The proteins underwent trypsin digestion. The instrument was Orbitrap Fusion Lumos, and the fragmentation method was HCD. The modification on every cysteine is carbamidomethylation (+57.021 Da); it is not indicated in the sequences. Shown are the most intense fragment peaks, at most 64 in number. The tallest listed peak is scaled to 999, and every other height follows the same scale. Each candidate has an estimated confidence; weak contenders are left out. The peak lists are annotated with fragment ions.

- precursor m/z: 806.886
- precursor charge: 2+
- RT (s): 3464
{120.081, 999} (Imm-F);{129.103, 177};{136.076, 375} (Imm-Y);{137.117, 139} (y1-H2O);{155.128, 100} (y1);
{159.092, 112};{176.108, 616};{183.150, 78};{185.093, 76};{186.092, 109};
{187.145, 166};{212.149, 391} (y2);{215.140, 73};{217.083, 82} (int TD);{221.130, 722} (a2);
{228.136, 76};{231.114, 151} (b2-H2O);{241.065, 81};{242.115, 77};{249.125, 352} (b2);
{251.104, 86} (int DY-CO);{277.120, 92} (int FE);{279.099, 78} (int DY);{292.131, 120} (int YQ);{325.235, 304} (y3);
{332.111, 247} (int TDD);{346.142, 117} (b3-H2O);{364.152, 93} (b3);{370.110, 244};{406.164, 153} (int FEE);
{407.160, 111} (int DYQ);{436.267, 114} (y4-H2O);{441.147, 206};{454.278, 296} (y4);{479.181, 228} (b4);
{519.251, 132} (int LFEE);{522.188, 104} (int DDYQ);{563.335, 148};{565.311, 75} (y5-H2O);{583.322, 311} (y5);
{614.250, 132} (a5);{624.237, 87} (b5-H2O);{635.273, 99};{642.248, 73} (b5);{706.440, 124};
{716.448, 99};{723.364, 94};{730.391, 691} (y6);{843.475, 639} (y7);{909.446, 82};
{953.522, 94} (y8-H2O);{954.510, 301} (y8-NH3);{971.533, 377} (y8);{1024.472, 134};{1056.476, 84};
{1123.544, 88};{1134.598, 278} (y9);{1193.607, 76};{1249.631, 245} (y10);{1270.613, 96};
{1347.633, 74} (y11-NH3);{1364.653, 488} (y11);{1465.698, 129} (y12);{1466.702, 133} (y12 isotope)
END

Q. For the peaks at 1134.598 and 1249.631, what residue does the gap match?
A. The match is aspartate (D): gap 115.033, residue mass 115.027.

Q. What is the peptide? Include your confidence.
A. FTDDYQLFEELGK(+8)
Chance of being right: 0.99
Lower-ranked matches: none

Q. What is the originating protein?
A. Calcium/calmodulin-dependent protein kinase type II subunit gamma (CAMK2G, Q13555), residues 10 to 22.

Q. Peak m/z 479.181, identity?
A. m/z 479.181 is identified as b4, representing the first 4 residues (FTDD), charge 1+.

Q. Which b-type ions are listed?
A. b2, b3, b4 and b5.